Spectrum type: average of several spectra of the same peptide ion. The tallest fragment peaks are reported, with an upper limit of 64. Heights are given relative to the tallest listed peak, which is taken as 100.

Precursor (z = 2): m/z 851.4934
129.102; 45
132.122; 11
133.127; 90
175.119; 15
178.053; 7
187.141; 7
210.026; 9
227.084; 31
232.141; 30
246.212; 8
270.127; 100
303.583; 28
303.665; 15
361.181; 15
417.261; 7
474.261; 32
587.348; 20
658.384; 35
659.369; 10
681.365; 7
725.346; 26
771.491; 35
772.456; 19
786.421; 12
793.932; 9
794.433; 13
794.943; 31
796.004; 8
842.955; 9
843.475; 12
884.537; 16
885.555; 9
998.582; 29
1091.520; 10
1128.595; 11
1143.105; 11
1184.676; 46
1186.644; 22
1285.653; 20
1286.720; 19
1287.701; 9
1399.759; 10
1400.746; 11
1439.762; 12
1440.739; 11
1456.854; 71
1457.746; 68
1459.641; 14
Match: LK(+4)GNTGENLLALLEGR
Estimated confidence: 99%
Calculated monoisotopic mass: 1700.9723 Da
Share of listed intensity explained: 37%
Backbone bonds with an ion: 14 of 15
Protein's organism: Escherichia coli
Stretches of unproven order: G6-E7
Annotation:
129.102; 45 unknown
132.122; 11 unknown
133.127; 90 unknown
175.119; 15 y1
178.053; 7 unknown
187.141; 7 unknown
210.026; 9 unknown
227.084; 31 unknown
232.141; 30 y2
246.212; 8 b2
270.127; 100 unknown
303.583; 28 unknown
303.665; 15 unknown
361.181; 15 y3
417.261; 7 b4
474.261; 32 y4
587.348; 20 y5
658.384; 35 y6
659.369; 10 unknown
681.365; 7 unknown
725.346; 26 unknown
771.491; 35 y7
772.456; 19 unknown
786.421; 12 y15-17^2
793.932; 9 unknown
794.433; 13 unknown
794.943; 31 y15^2
796.004; 8 unknown
842.955; 9 prec-17^2
843.475; 12 unknown
884.537; 16 y8
885.555; 9 y8 isotope
998.582; 29 y9
1091.520; 10 unknown
1128.595; 11 unknown
1143.105; 11 unknown
1184.676; 46 y11
1186.644; 22 unknown
1285.653; 20 y12
1286.720; 19 unknown
1287.701; 9 unknown
1399.759; 10 y13
1400.746; 11 y13 isotope
1439.762; 12 y14-17
1440.739; 11 unknown
1456.854; 71 unknown
1457.746; 68 unknown
1459.641; 14 unknown

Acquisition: organism=Escherichia coli. MS/MS fragmentation: HCD.